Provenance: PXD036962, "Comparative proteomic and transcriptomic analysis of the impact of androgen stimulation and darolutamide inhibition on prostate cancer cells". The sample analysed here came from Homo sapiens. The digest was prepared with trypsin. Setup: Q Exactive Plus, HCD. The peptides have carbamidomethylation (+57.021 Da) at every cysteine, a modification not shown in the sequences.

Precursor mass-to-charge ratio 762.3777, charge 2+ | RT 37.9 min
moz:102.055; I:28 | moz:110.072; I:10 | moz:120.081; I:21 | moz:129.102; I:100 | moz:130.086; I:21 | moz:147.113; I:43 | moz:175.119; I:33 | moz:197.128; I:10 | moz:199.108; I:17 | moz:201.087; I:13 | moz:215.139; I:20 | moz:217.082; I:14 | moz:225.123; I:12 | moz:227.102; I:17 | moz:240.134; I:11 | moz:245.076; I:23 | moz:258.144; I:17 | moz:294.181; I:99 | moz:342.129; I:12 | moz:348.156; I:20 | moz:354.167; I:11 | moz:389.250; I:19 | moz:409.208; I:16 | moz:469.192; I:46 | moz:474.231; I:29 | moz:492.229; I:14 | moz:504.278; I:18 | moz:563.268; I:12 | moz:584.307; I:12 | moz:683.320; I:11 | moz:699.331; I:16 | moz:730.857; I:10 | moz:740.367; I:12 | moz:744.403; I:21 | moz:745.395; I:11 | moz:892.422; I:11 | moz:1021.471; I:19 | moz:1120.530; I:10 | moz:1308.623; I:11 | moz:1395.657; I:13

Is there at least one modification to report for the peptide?
Modifications to report: none.

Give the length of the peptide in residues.
It has 14 residues.

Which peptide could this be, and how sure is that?
KSSTVESEIASEEK [0.99]

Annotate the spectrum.
102.055 → immonium E
129.102 → y1-H2O
130.086 → y1-NH3
147.113 → y1
199.108 → b2-NH3
258.144 → y2-H2O
492.229 → y4
563.268 → y5
892.422 → y8
1021.471 → y9
1120.530 → y10
1308.623 → y12
1395.657 → y13

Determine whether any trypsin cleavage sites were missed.
Total missed: 1 (after K1).

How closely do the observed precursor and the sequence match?
A theoretical m/z of 762.3754 puts the error at +3.0 ppm.

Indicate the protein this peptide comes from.
Zinc finger and BTB domain-containing protein 1 (ZBTB1, Q9Y2K1), residues 303 to 316.